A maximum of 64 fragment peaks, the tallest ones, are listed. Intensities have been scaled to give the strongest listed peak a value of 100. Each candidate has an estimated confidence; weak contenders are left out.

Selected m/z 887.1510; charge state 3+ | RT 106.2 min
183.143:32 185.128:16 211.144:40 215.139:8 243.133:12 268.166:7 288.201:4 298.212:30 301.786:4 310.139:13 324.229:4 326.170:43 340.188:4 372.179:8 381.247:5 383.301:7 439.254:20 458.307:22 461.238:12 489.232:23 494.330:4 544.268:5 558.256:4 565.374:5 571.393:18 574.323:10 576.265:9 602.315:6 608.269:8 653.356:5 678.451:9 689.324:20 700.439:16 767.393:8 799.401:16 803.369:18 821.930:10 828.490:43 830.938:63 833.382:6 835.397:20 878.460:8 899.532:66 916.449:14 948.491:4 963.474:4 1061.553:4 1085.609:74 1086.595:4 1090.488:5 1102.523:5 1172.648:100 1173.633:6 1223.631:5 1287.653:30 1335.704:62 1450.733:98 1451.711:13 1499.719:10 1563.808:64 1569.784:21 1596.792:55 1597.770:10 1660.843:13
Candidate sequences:
* IALLPVALGQSPPDPELINLAM(+15.99)QDK (confidence 90%)
Calculated mass: 2658.4302 Da
Error: +0.3 ppm
Bond coverage: 10 of 24
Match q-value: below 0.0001
Peaks accounted for:
y(14): 1596.792
b(3): 298.212
y(11): 1287.653
y(7): 835.397
b(2): 185.128
y(13): 1499.719
b(7): 678.451
y(5): 608.269
y(5)-CH4SO: 544.268
y(9): 1061.553
y(8): 948.491
Apparently also in the isolation window: IPIDYSWAQELGLIR, charge 2, m/z 887.48; its peaks: b(2) 211.144, y(2) 288.201, b(3) 324.229, b(4) 439.254, y(4) 458.307, y(5) 571.393, b(5) 602.315, y(6) 700.439, y(7) 828.490, y(8) 899.532, y(9) 1085.609, y(11) 1335.704, y(12) 1450.733, y(13) 1563.808

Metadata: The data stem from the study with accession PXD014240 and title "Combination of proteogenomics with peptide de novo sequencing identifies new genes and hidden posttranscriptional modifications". The sample material stems from Sordaria macrospora. Conditions of this sample: strain: R19027 (wild type); genotype: wild type; genome: PRJNA391581; material: mycelium; time: 7 days; medium: BMM liquid medium; method: trypsin digestion, pH 8. Proteins were subjected to digestion with trypsin.